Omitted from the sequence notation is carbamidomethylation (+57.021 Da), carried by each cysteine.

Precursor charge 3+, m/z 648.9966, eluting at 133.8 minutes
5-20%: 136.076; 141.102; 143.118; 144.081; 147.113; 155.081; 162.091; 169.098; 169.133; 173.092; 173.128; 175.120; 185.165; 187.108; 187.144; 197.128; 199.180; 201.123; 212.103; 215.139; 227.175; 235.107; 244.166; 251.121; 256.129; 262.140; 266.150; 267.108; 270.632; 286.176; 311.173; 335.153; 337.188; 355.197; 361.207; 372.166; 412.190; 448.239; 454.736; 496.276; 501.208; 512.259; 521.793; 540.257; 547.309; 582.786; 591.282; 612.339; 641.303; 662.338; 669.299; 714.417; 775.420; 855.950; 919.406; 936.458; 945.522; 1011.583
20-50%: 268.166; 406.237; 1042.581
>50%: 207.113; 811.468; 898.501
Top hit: SFPASFHEPGLLDVSVDK
How sure: 99%
Competing matches: none
PTMs: none; Calculated monoisotopic mass: 1943.9629 Da; Mass error: +2.6 ppm; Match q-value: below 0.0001; Species: Caenorhabditis elegans; Neutral mass: 1943.968 Da; Order not fixed by the main ion series: S1-F2, P3-E8, G10-L11
Peak labels:
207.113 a2
268.166 internal-PGL
1042.581 y10
669.299 internal-PASFHE
147.113 y1
262.140 y2
448.239 y4
540.257 internal-PASFH
547.309 y5
662.338 y6
235.107 b2
775.420 y7
521.793 y10++
855.950 y16++
496.276 internal-PGLLD
372.166 internal-SFH
945.522 y9
361.207 y3
501.208 internal-SFHE
256.129 internal-PAS
Probably co-isolated: ATLLSPPSLLER/2 at m/z 648.88, with b2 173.092, y1 175.120, b3 286.176, y6 714.417, y7 811.468, y8 898.501, y9 1011.583

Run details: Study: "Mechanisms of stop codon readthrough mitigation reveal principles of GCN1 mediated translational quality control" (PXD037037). Species in the dataset: Caenorhabditis elegans and Homo sapiens. The enzyme used for digestion was trypsin. Recorded with HCD fragmentation (instrument: Q Exactive HF).